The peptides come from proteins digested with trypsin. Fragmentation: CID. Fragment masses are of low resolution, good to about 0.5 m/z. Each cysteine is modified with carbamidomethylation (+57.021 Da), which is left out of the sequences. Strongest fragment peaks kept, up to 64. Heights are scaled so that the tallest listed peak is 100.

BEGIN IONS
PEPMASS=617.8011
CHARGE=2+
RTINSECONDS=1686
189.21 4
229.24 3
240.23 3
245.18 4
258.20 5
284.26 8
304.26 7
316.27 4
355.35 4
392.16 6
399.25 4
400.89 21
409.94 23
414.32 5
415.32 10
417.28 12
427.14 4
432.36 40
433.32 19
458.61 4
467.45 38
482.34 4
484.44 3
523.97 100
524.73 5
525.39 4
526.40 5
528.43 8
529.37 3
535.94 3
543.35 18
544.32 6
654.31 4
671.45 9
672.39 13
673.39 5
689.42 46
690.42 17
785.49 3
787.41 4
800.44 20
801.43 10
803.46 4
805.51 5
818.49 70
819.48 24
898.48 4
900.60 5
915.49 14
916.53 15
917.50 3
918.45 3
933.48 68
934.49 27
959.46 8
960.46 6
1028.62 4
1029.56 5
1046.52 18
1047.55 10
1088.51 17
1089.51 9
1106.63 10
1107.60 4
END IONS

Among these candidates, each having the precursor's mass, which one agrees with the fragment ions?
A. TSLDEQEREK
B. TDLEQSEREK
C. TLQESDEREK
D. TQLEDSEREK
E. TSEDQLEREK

A, TSLDEQEREK. Compare the matched b and y ions: 14 for A, 5 for B, 5 for C, 5 for D and 10 for E.

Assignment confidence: 99%
Marked peaks: y8²⁺ = 523.97 | y6 = 818.49 | y7 = 933.48 | y5 = 689.42 | y3 = 432.36 | y7²⁺ = 467.45 | y7+i = 934.49 | y6+i = 819.48 | y6²⁺ = 409.94 | y6-H2O²⁺ = 400.89 | y6-H2O = 800.44 | y8 = 1046.52 | y4-H2O = 543.35 | y5+i = 690.42 | b9 = 1088.51 | y7-NH3 = 916.53 | y7-H2O = 915.49 | y5-NH3 = 672.39 | b4 = 417.28 | y8+i = 1047.55 | y3-NH3 = 415.32 | b9+i = 1089.51 | y5-H2O = 671.45 | b3-H2O = 284.26 | b8 = 959.46 | b8+i = 960.46 | y3-H2O = 414.32 | y8-NH3 = 1029.56 | y2-H2O = 258.20 | y5-NH3+i = 673.39 | y8-H2O = 1028.62 | b2 = 189.21 | b7 = 803.46 | b4-H2O = 399.25 | y7-NH3+i = 917.50 | b7-H2O = 785.49